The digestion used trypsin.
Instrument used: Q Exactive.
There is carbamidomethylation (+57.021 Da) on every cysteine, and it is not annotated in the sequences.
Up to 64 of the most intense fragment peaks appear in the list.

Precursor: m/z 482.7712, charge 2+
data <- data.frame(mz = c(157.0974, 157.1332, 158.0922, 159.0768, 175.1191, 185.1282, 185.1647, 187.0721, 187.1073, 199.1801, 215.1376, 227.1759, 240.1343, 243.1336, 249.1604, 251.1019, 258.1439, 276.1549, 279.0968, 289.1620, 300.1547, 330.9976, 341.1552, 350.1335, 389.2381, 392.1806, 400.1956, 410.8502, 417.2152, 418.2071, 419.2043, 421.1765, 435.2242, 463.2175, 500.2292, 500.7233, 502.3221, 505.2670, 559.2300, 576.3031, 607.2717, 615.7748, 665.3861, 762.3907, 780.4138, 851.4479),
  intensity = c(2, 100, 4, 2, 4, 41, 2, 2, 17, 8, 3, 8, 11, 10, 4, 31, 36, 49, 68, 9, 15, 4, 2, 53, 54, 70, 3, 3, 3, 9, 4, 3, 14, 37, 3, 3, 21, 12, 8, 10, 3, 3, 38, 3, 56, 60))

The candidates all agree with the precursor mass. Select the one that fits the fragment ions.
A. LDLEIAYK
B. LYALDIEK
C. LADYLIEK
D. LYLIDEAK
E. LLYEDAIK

Final answer: C, LADYLIEK. Number of matched b and y ions: 1 for A, 4 for B, 10 for C, 1 for D and 2 for E.

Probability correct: 99%
Matched peaks: y2 (276.1549), y3 (389.2381), y4 (502.3221), y5 (665.3861), y6 (780.4138), y7 (851.4479), b2 (185.1282), b3 (300.1547), b4 (463.2175), b5 (576.3031), y2-H2O (258.1439), a2 (157.1332), a4 (435.2242), int. AD-CO (159.0768), int. AD (187.0721), int. LI-CO (199.1801), int. IE-CO (215.1376), int. LI (227.1759), int. IE (243.1336), int. DY-CO (251.1019), int. DY (279.0968), int. ADY (350.1335), int. DYL (392.1806), int. DYLI (505.2670)